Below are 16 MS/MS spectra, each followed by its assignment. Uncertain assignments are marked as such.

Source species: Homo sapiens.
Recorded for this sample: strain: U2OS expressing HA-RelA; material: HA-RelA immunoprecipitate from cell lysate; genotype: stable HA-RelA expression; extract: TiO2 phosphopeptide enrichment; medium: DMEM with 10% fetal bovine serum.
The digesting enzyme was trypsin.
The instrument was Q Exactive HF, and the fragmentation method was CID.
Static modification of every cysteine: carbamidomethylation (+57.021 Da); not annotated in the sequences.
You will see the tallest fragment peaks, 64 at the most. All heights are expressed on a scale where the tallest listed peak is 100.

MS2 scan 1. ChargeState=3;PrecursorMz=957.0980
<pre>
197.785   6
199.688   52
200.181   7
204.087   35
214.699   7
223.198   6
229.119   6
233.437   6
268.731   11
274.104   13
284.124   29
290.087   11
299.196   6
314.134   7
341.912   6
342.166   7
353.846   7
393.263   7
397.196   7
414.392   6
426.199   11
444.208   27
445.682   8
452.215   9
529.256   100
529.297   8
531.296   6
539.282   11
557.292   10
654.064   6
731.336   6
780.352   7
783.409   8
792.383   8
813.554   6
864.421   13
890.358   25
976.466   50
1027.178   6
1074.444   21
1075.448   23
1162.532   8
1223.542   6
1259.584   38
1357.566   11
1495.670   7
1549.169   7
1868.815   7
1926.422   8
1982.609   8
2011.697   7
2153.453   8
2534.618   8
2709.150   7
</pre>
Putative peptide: SGELGLPGAPESSTASAPGEPSPPS(ph)PPCR
Probability correct: 0.90
Not ruled out: n/a
Formula: C117H186N33O47PS | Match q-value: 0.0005 | Neutral mass: 2868.272 Da
Peak assignments: b3 274.104, int(PGE) 284.124, int(PES) 314.134, b5-H2O 426.199, b5 444.208, y7^2 445.682, int(PGAPE) 452.215, y4 529.256, a6 529.297, b6-H2O 539.282, b6 557.292, y7-H3PO4 792.383, y7 890.358, y9-H3PO4 976.466, y9 1074.444, y9 iso1 1075.448, y11-H3PO4 1162.532, y12-H3PO4 1259.584, y12 1357.566

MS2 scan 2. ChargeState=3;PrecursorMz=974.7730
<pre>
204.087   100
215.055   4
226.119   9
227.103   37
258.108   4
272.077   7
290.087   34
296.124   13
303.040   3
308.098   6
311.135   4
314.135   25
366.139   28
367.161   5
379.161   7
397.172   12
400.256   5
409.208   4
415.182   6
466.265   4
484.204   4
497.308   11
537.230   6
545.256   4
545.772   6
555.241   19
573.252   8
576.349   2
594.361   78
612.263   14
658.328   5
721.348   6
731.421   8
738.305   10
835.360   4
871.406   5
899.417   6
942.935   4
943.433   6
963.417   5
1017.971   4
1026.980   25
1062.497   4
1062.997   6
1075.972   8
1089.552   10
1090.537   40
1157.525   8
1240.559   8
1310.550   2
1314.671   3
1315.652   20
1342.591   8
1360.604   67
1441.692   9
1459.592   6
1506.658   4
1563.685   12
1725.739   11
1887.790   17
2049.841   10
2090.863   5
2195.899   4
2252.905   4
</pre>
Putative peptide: S(ph)LPESTSAPASGPSDGSPQPCTHPPGPVK
Probability correct: 0.30
Not ruled out: SLPESTSAPASGPSDGS(ph)PQPCTHPPGPVK, probability 0.25; SLPESTS(ph)APASGPSDGSPQPCTHPPGPVK, probability 0.10; SLPES(ph)TSAPASGPSDGSPQPCTHPPGPVK, probability 0.05
Neutral mass: 2921.297 Da
Peak assignments (top candidate): int(PES-H2O) 296.124, int(PES) 314.135, y4 400.256, b4-H3PO4 409.208, int(PEST) 415.182, y5 497.308, int(PESTSA) 573.252, y6 594.361, y14-NH3^2 721.348, y7 731.421, y18-NH3^2 899.417, y19-NH3^2 942.935, y19-NH3^2 iso1 943.433, y21-NH3^2 1026.980, y22-NH3^2 1062.497, y22-NH3^2 iso1 1062.997, y10 1089.552, y12 1314.671, y14-NH3 1441.692

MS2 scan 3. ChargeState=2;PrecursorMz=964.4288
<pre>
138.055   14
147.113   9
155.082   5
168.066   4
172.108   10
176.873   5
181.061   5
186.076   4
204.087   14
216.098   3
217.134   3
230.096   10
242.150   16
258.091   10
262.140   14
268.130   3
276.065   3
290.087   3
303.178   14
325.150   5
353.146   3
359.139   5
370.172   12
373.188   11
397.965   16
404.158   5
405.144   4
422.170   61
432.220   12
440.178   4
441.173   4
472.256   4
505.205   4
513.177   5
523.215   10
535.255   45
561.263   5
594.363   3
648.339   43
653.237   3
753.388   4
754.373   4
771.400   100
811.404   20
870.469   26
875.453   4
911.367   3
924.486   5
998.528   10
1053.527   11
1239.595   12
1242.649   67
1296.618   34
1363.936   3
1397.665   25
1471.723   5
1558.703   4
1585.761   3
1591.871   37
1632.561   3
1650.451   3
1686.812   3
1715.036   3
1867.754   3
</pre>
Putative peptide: ESGPCTGGEELYLLCDK
Probability correct: 0.99
Not ruled out: n/a
Formula: C80H126N20O31S2 | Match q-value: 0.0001 | Neutral mass: 1926.843 Da
Peak assignments: y1 147.113, int(TGG) 216.098, y2 262.140, b4-H2O 353.146, int(PCT) 359.139, y3-H2O 404.158, y3-NH3 405.144, y3 422.170, b5-H2O 513.177, y4 535.255, y5 648.339, y6 811.404, y7 924.486, y8 1053.527, y10 1239.595, y11 1296.618, y12 1397.665

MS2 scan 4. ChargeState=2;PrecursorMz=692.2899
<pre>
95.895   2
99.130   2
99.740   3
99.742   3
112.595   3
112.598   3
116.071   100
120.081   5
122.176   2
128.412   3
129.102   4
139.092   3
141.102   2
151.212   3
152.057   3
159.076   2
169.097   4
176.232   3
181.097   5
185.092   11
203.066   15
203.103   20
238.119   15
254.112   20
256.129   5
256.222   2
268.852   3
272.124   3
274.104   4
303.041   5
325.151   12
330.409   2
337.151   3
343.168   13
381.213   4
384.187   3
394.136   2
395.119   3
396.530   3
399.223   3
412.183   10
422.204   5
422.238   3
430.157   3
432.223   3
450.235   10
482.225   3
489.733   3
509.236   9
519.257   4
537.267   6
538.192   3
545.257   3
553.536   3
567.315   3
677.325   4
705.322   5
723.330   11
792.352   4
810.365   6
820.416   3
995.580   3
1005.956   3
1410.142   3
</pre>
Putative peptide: SDASS(ph)PTISPASSP
Probability correct: 0.35
Not ruled out: SDASSPTISPAS(ph)SP, probability 0.20; SDASSPTIS(ph)PASSP, probability 0.15; SDAS(ph)SPTISPASSP, probability 0.05
Neutral mass: 1382.565 Da
Peak assignments (top candidate): y1 116.071, int(PA-CO) 141.102, int(AS) 159.076, int(PA) 169.097, y2-H2O 185.092, b2 203.066, y2 203.103, int(SPA-H2O) 238.119, int(SPA) 256.129, y3-H2O 272.124, b3 274.104, int(PTIS) 399.223, b5-H3PO4 430.157, y6 545.257, int(PTISPA) 567.315

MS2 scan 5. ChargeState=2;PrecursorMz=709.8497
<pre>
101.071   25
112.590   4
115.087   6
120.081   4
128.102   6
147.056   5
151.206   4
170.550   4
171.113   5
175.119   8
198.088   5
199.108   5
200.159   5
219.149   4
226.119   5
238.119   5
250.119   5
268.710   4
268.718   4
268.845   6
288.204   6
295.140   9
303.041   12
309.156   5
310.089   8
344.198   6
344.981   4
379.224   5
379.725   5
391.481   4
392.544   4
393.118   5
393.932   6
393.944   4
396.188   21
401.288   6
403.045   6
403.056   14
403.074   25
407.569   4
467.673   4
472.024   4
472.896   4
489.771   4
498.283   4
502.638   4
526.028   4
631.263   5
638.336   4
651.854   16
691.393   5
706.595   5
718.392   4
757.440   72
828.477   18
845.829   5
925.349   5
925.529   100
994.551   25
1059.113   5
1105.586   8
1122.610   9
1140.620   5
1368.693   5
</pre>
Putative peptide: TPQS(ph)PAPCVLLR
Probability correct: 0.95
Not ruled out: n/a
Formula: C58H100N17O20PS | Neutral mass: 1417.685 Da
Peak assignments: Q immonium 101.071, a2 171.113, y1 175.119, b2 199.108, int(PQ) 226.119, y2 288.204, b3-H2O 309.156, y6^2 379.224, int(PQS(ph)) 393.118, b4-H3PO4 396.188, y3 401.288, int(PAPCVL) 638.336, y6 757.440, y7 828.477, y8 925.529, y9-H3PO4 994.551, y10-H3PO4 1122.610

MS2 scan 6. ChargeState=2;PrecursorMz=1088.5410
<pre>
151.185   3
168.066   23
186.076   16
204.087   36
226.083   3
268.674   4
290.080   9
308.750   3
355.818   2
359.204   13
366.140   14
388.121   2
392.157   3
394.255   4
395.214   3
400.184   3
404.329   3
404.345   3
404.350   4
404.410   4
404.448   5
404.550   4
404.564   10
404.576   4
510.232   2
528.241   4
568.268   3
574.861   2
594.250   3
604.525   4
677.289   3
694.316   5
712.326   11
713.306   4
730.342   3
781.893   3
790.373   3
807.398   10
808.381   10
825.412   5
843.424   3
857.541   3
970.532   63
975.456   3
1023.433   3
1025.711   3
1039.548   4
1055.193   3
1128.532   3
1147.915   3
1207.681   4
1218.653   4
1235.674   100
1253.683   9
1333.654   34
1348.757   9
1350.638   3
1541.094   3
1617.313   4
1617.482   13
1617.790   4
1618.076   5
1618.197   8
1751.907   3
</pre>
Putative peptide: DGLNQTTIPVS(ph)PPSTTKPSR
Probability correct: 0.90
Not ruled out: n/a
Formula: C89H151N26O35P | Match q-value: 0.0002 | Neutral mass: 2175.067 Da
Peak assignments: y3 359.204, b4 400.184, b5-H2O 510.232, b5 528.241, b7-H2O 712.326, b7-NH3 713.306, b7 730.342, b8-H2O 825.412, b8 843.424, y9 970.532, b10 1039.548, y12-H3PO4 1235.674, y12 1333.654, y13-H3PO4 1348.757

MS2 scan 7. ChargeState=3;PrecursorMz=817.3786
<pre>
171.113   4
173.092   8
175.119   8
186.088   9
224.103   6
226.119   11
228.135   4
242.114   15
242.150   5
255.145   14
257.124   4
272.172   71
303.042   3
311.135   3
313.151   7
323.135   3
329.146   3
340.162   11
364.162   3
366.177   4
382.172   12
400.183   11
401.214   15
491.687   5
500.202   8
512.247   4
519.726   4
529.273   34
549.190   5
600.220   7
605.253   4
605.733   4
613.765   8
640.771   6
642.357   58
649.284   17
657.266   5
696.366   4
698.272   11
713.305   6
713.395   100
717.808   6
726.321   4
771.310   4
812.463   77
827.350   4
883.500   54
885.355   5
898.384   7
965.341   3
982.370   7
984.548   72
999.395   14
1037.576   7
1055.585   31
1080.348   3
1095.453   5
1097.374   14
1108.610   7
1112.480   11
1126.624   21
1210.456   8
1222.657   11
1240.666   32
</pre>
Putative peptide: ASTAS(ph)PCNNNINAATAVALQEPR
Probability correct: 0.80
Not ruled out: AS(ph)TASPCNNNINAATAVALQEPR, probability 0.10; AST(ph)ASPCNNNINAATAVALQEPR, probability 0.05
Neutral mass: 2449.114 Da
Peak assignments (top candidate): int(AV) 171.113, int(TA) 173.092, y1 175.119, int(NA) 186.088, int(NI) 228.135, b3-H2O 242.114, int(LQ) 242.150, y2-NH3 255.145, int(NAA) 257.124, y2 272.172, b4-H2O 313.151, b5-H3PO4 400.183, y3 401.214, y4-NH3 512.247, y4 529.273, int(PCNNN) 600.220, y5 642.357, b7-H3PO4 657.266, y6-NH3 696.366, int(PCNNNI) 713.305, y6 713.395, b8-H3PO4 771.310, y7 812.463, y8 883.500, b9-H3PO4 885.355, y9 984.548, b10-H3PO4 999.395, y10-H2O 1037.576, y10 1055.585, b10-NH3 1080.348, b10 1097.374, y11-H2O 1108.610, b11-H3PO4 1112.480, y11 1126.624, b11 1210.456, y12-H2O 1222.657, y12 1240.666

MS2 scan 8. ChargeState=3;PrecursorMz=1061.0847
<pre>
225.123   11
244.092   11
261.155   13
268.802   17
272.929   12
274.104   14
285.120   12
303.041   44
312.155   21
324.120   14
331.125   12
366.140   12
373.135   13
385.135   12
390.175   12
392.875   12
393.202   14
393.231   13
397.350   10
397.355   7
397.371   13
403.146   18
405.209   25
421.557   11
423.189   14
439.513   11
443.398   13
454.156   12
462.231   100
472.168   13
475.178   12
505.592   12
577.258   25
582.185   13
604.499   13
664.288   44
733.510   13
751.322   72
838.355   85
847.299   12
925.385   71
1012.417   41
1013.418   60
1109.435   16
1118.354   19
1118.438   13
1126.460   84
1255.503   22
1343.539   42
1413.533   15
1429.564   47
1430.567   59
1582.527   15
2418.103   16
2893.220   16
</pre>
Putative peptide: ELSEGSEESSDGQSDSQSSENSSSSSDGGSNK
Probability correct: 0.90
Not ruled out: n/a
Formula: C117H185N37O67 | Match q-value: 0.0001 | Neutral mass: 3180.232 Da
Peak assignments: b2-H2O 225.123, int(EN) 244.092, y2 261.155, int(SEG) 274.104, b3-H2O 312.155, int(QSD) 331.125, int(EGSE) 403.146, y4 405.209, y5 462.231, y6 577.258, y7 664.288, y8 751.322, y9 838.355, y10 925.385, y11 1012.417, y12-NH3 1109.435, y12 1126.460, y13 1255.503, y15 1429.564, y15 iso1 1430.567

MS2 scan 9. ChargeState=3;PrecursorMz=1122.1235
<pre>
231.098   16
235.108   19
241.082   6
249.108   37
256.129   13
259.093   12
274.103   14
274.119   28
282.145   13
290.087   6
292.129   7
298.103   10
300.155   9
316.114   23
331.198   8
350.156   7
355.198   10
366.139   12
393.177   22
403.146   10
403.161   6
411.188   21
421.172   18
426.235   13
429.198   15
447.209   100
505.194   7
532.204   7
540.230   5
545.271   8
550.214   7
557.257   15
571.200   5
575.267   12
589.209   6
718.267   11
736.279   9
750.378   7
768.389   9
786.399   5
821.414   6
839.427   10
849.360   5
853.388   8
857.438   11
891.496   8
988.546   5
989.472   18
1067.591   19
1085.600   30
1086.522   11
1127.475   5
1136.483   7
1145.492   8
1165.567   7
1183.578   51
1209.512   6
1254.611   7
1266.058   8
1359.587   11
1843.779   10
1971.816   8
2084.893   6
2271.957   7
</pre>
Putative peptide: FSGEEGEIEDDES(ph)GTENREEKDNIQPTTE
Probability correct: 0.60
Not ruled out: FSGEEGEIEDDESGT(ph)ENREEKDNIQPTTE, probability 0.30
Neutral mass: 3363.349 Da
Peak assignments (top candidate): y2-H2O 231.098, b2 235.108, int(EE-H2O) 241.082, y2 249.108, int(EE) 259.093, int(SGE) 274.103, b3-H2O 274.119, int(GEI-H2O) 282.145, b3 292.129, int(GEE-H2O) 298.103, int(GEI) 300.155, int(GEE) 316.114, y3 350.156, a4 393.177, int(SGEE) 403.146, b4-H2O 403.161, b4 421.172, y4-H2O 429.198, y4 447.209, b5-H2O 532.204, b5 550.214, y5-H2O 557.257, y5 575.267, b7-H2O 718.267, b7 736.279, b8 849.360, y21-H3PO4^2 1209.512, y22-H3PO4^2 1266.058

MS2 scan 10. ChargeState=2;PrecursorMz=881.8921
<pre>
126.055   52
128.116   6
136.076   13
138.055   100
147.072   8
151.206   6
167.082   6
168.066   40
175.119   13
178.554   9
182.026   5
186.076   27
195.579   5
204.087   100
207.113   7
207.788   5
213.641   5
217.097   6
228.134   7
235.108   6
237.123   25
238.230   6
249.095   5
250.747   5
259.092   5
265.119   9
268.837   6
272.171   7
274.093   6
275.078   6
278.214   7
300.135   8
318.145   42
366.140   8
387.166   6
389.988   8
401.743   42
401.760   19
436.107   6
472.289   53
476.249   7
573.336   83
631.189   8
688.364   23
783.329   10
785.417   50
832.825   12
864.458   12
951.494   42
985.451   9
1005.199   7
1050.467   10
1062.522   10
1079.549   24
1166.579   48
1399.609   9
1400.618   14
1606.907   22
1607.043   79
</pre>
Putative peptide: FSTYSQS(ph)PPDTPSLR
Probability correct: 0.99
Not ruled out: n/a
Formula: C74H112N19O29P | Neutral mass: 1761.770 Da
Peak assignments: Y immonium 136.076, y1 175.119, a2 207.113, b2-H2O 217.097, b2 235.108, b3-H2O 318.145, y4 472.289, y9-H3PO4^2 476.249, y5 573.336, y6 688.364, b7-H3PO4 783.329, y7 785.417, y8-H2O 864.458, y9-H3PO4 951.494, y10-H3PO4 1079.549, y11-H3PO4 1166.579

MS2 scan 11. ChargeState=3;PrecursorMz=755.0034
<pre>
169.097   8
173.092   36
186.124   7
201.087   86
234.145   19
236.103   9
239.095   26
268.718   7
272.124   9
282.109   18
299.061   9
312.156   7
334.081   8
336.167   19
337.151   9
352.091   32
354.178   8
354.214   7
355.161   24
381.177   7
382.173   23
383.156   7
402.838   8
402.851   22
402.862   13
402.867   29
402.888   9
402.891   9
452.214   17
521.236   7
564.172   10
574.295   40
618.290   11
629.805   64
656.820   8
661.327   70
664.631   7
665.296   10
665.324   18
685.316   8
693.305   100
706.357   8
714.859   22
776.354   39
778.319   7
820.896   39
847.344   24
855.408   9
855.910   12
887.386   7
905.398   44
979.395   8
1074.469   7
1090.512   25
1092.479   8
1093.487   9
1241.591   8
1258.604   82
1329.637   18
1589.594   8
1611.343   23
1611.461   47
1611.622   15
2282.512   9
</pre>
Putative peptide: AEAPSS(ph)PDVAPAGKEDSPSASGR
Probability correct: 0.95
Not ruled out: n/a
Formula: C89H144N27O40P | Neutral mass: 2261.988 Da
Peak assignments: int(AP) 169.097, a2 173.092, int(GK) 186.124, b2 201.087, b3 272.124, int(PDV) 312.156, int(PSS(ph)-H2O) 334.081, int(PSS(ph)) 352.091, int(PAGK) 354.214, int(PSS(ph)PD) 564.172, y6 574.295, y13^2 629.805, y7 661.327, y20^3 664.631, y14^2 665.324, y15^2 714.859, y8 776.354, y17^2 820.896, y18-H3PO4^2 855.408, y18-H3PO4^2 iso1 855.910, y9-H2O 887.386, y9 905.398, y11 1090.512, y13 1258.604, y14 1329.637

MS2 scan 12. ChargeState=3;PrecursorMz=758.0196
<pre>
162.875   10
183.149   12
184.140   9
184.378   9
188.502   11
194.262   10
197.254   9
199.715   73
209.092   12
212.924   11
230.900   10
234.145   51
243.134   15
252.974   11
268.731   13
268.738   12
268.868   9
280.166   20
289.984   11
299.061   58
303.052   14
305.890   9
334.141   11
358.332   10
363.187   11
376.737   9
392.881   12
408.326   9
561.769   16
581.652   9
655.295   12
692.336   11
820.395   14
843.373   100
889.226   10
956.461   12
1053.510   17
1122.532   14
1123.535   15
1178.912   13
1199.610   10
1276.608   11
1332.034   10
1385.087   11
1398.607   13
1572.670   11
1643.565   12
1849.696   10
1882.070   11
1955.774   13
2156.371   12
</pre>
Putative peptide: QPLEQNQTIS(ph)PLSTYEESK
Probability correct: 0.90
Not ruled out: n/a
Formula: C94H151N24O39P | Neutral mass: 2271.037 Da
Peak assignments: b2-NH3 209.092, y2 234.145, y3 363.187, y10-H3PO4^2 561.769, y5 655.295, b6-H2O 692.336, b7-H2O 820.395, y7 843.373, y8 956.461, y9 1053.510, y10-H3PO4 1122.532, y10-H3PO4 iso1 1123.535

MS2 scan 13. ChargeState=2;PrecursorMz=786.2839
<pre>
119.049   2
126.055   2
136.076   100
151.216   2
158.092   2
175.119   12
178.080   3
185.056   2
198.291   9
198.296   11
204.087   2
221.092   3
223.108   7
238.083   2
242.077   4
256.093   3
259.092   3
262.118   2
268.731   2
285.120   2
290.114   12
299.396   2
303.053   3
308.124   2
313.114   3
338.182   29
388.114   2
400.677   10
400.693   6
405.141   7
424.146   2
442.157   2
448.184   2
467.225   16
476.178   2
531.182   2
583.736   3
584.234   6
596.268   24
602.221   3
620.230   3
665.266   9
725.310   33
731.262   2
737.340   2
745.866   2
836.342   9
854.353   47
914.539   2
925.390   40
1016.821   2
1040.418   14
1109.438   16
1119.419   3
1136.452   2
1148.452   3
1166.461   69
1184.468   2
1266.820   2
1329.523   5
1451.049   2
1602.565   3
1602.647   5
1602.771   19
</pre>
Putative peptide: GSYGS(ph)DAEEEEYR
Probability correct: 0.99
Not ruled out: n/a
Formula: C61H87N16O31P | Neutral mass: 1570.553 Da
Peak assignments: Y immonium 136.076, y1-NH3 158.092, y1 175.119, int(YG) 221.092, int(EE) 259.092, b3-H2O 290.114, b3 308.124, y2 338.182, y3 467.225, y10-H3PO4^2 583.736, y4 596.268, b7-H3PO4 620.230, y11-H3PO4^2 665.266, y5 725.310, y6-H2O 836.342, y6 854.353, y7 925.390, y8 1040.418, y9-H3PO4 1109.438, y10-H3PO4 1166.461, y11-H3PO4 1329.523

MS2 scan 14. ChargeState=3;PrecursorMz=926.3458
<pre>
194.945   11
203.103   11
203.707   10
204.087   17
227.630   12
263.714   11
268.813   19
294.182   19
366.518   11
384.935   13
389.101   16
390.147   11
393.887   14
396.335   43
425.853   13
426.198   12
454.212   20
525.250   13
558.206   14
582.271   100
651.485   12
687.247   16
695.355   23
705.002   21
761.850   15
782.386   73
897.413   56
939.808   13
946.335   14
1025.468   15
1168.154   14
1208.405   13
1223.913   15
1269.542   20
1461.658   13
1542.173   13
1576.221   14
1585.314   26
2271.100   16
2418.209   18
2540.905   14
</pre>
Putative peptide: TES(ph)EEEEENAS(ph)LDEQDSLGACFK
Probability correct: 0.50
Not ruled out: T(ph)ESEEEEENAS(ph)LDEQDSLGACFK, probability 0.45
Neutral mass: 2776.016 Da
Peak assignments (top candidate): a2 203.103, y2 294.182, y3 454.212, y4 525.250, b5-H3PO4 558.206, y5 582.271, b6-H3PO4 687.247, y6 695.355, y14-H3PO4^2 761.850, y7 782.386, y8 897.413, y9 1025.468, y11 1269.542

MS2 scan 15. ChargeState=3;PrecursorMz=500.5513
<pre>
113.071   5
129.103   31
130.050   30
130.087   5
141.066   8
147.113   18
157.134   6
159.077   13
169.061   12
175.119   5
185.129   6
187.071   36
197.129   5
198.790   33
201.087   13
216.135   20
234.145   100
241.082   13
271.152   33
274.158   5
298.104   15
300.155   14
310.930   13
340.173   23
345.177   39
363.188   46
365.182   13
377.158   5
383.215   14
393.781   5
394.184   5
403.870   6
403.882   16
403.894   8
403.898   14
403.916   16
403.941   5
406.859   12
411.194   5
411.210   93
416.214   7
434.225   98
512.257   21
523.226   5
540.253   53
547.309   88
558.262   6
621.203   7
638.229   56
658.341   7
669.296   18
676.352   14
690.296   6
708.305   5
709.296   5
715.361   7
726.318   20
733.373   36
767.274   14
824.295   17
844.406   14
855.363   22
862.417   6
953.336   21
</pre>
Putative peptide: NRS(ph)AEEGELAESK
Probability correct: 0.99
Not ruled out: n/a
Formula: C56H95N18O28P | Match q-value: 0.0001 | Neutral mass: 1498.632 Da
Peak assignments: y1-H2O 129.103, y1-NH3 130.087, y1 147.113, int(LA-CO) 157.134, int(EG-CO) 159.077, int(EG-H2O) 169.061, int(LA) 185.129, int(EG) 187.071, int(AE) 201.087, y2-H2O 216.135, y2 234.145, b2 271.152, y5^2 274.158, int(GEL) 300.155, b3-H3PO4 340.173, y3-H2O 345.177, y3 363.188, b4-H3PO4 411.210, y4-H2O 416.214, y4 434.225, b5-H3PO4 540.253, y5 547.309, b5-NH3 621.203, b5 638.229, y6-H2O 658.341, b6-H3PO4 669.296, y6 676.352, y7-H2O 715.361, b7-H3PO4 726.318, y7 733.373, b6 767.274, b7 824.295, y8-H2O 844.406, b8-H3PO4 855.363, y8 862.417, b8 953.336

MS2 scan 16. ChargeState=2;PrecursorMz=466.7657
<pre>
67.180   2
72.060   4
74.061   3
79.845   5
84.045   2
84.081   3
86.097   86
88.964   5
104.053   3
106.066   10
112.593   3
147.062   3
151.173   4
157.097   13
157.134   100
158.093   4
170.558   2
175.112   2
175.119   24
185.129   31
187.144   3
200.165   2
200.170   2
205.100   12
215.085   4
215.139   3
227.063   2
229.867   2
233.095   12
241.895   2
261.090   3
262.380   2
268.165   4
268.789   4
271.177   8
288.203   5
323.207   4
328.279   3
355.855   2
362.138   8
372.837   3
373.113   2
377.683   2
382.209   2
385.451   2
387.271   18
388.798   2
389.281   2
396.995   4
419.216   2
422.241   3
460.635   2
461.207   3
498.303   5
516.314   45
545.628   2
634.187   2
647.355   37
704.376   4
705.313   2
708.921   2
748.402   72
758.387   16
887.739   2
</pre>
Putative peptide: ALTMEVIR
Probability correct: 0.99
Not ruled out: n/a
Formula: C40H73N11O12S | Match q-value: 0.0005 | Neutral mass: 931.517 Da
Peak assignments: T immonium 74.061, E-H2O immonium 84.045, L/I immonium 86.097, M immonium 104.053, a2 157.134, y1-NH3 158.093, y1 175.119, b2 185.129, int(LT-CO) 187.144, int(TM-CO) 205.100, int(TM-H2O) 215.085, int(LT) 215.139, int(TM) 233.095, int(ME) 261.090, b3-H2O 268.165, y2-NH3 271.177, y2 288.203, int(TME) 362.138, y3 387.271, y7-H2O^2 422.241, int(TMEV) 461.207, y4-H2O 498.303, y4 516.314, y5 647.355, y6 748.402